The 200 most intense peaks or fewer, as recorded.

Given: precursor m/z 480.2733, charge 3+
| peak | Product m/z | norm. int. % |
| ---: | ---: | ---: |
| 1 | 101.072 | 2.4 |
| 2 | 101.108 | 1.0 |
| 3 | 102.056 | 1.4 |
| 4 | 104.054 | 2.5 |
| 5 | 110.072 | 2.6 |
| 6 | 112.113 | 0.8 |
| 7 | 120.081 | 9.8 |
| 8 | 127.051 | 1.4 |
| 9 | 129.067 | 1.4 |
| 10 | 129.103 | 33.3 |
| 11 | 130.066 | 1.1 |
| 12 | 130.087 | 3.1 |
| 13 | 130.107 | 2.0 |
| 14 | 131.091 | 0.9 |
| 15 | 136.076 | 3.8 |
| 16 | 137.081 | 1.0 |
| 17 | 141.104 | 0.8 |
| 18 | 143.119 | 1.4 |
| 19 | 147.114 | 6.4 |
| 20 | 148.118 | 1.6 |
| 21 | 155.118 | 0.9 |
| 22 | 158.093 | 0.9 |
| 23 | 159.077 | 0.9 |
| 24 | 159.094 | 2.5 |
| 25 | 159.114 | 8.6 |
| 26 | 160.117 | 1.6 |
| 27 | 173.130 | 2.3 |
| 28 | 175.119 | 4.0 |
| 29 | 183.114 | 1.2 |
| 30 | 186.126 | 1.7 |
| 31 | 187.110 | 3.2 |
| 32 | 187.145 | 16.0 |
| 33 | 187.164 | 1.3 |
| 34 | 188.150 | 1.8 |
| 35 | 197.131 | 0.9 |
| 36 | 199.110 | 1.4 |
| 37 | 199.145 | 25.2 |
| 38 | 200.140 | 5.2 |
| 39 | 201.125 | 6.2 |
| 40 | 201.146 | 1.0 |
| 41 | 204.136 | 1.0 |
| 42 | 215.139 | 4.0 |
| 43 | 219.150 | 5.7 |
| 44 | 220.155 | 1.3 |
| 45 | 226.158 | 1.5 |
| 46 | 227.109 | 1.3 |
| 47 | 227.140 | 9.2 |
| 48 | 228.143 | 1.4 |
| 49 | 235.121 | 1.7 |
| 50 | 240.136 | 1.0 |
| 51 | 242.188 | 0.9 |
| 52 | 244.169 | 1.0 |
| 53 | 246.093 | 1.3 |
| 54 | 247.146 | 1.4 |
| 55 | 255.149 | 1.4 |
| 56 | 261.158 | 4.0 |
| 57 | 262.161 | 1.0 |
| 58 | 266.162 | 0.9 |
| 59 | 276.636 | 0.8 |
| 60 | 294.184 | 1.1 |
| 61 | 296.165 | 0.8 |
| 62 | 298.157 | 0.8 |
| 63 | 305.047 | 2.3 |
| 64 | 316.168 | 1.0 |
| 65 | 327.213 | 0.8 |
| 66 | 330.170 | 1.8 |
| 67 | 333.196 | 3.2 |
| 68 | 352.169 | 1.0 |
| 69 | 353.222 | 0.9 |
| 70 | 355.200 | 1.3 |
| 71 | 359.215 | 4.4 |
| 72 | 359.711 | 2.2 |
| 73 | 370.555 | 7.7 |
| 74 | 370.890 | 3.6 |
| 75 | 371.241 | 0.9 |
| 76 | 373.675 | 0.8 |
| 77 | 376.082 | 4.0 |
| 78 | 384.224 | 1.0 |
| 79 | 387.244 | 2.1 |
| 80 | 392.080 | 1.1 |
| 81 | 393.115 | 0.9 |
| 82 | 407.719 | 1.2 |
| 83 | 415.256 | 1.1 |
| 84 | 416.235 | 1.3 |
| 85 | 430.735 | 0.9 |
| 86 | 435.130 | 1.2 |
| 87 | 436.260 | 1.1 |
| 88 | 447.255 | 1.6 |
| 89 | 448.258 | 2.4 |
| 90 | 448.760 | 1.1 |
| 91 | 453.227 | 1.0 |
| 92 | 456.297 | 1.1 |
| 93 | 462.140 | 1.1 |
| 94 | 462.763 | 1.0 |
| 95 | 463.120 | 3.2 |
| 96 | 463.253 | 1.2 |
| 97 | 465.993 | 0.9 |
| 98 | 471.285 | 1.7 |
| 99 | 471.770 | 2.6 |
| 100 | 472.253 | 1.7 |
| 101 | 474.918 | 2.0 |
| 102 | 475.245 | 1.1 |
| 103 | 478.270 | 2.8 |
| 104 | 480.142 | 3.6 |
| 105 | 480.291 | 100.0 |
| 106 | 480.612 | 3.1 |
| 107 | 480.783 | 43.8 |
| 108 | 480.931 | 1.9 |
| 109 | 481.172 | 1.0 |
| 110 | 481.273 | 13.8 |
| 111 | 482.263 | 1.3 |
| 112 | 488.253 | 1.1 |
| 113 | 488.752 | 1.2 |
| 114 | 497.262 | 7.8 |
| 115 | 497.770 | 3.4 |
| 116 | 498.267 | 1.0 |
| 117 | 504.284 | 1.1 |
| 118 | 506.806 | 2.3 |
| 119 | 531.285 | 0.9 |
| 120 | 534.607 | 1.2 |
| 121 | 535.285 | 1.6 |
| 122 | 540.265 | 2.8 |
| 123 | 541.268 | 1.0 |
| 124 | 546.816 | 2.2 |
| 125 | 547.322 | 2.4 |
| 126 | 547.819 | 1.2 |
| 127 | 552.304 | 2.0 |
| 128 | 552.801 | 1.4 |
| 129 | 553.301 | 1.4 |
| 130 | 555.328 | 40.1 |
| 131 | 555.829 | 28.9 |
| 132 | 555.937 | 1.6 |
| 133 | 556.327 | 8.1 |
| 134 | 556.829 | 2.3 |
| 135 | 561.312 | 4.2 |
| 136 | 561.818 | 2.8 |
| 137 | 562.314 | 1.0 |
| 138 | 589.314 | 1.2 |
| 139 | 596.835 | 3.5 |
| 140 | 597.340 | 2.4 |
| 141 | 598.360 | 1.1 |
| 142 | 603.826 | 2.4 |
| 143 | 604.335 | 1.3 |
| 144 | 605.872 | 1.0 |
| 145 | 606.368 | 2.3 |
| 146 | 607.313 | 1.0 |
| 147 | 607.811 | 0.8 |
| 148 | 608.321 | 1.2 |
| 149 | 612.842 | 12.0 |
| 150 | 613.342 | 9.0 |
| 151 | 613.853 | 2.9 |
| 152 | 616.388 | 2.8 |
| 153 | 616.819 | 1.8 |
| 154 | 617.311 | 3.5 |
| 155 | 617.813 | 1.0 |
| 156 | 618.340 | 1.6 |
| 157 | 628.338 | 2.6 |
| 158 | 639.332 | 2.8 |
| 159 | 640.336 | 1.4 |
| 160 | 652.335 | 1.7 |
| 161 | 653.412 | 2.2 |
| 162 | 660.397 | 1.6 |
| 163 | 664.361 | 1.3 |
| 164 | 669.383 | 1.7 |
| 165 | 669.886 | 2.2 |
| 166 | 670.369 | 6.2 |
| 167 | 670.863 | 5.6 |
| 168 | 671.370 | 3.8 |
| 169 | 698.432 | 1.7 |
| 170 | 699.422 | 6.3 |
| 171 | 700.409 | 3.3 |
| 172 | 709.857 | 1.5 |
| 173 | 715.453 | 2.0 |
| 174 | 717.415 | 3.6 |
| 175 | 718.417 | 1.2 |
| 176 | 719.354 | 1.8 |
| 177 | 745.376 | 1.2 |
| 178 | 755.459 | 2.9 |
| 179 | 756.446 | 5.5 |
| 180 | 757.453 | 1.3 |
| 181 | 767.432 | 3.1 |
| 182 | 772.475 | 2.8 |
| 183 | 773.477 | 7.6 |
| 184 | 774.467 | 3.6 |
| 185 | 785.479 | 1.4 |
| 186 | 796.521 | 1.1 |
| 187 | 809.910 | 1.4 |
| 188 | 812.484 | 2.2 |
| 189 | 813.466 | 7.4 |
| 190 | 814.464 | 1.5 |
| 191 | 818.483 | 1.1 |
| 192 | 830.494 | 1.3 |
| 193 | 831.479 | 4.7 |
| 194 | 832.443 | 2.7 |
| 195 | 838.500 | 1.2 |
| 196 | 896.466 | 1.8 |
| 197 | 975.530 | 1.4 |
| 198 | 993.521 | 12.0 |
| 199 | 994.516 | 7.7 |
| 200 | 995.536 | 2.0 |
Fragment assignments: 175.119 [y1] | 371.241 [y3] | 186.126 [y3^2] | 506.806 [y8^2] | 555.328 [y9^2] | 370.555 [y9^3] | 612.842 [y10^2] | 669.383 [y11^2] | 215.139 [b2] | 330.170 [b3] | 158.093 [y1-NH3] | 255.149 [y2-NH3] | 767.432 [y6-H2O] | 546.816 [y9-NH3^2] | 603.826 [y10-H2O^2] | 604.335 [y10-NH3^2] | 197.131 [b2-H2O] | 187.145 [a2] | 101.108 [immonium K] | 102.056 [immonium E] | 188.150 [a2 13C] | 370.890 [y9^3 13C] | 547.322 [y9-NH3^2 13C] | 547.819 [y9-NH3^2 13C2] | 555.829 [y9^2 13C] | 556.327 [y9^2 13C2] | 556.829 [y9^2 13C3] | 613.342 [y10^2 13C] | 669.886 [y11^2 13C]
Ranked matches: {"TLDPKVREEVPR": 0.99}
Modifications: none
Mass error: +2.8 ppm
Intensity explained: 22%
Bond coverage: 6 of 11
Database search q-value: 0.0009
Protein match: N-acyl-L-amino acid amidohydrolase (DEACI_0801, A0A8S0X6S2)
Position in protein: 313-324
Taxon: Acididesulfobacillus acetoxydans

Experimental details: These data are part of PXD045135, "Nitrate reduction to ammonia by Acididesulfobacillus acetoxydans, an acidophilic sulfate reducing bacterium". The sample material stems from Acididesulfobacillus acetoxydans. Sample details: strain: DSM 29876; material: cells; medium: anoxic basal medium with glycerol and yeast extract; time: mid-exponential phase; treatment: sulfate as electron acceptor (20 mM sulfate). Proteolysis: trypsin. The spectra come from Orbitrap Exploris 480, and fragmentation was by HCD.